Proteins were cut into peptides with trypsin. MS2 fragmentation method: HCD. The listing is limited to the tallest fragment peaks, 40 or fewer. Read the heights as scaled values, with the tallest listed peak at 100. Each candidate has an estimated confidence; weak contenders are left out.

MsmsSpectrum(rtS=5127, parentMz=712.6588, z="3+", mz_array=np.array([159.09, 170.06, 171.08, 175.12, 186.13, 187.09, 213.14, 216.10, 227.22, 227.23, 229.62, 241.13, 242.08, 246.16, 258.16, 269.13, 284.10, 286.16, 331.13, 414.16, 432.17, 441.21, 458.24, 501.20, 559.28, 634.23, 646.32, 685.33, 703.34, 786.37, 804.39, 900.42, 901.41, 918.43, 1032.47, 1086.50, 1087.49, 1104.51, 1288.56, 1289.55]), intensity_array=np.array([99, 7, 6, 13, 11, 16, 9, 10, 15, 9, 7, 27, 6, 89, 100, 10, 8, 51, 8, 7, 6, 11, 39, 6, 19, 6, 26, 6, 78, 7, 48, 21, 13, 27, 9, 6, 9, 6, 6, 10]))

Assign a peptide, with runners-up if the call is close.
WVIDSGATSDWNTGSTPDAR, probability 0.99

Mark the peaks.
imm W = 159.09; y1 = 175.12; NT internal = 216.10; y4 2+ = 229.62; y2 = 246.16; a2 = 258.16; b2 = 286.16; DSGA internal = 331.13; y4-NH3 = 441.21; y4 = 458.24; y5 = 559.28; y6 = 646.32; y7-H2O = 685.33; y7 = 703.34; y8-H2O = 786.37; y8 = 804.39; y9-H2O = 900.42; y9-NH3 = 901.41; y9 = 918.43; b10 = 1032.47; y10-H2O = 1086.50; y10-NH3 = 1087.49; y10 = 1104.51; y12-H2O = 1288.56; y12-NH3 = 1289.55

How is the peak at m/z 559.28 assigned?
m/z 559.28 is identified as y5, representing the last 5 residues (TPDAR), charge 1+.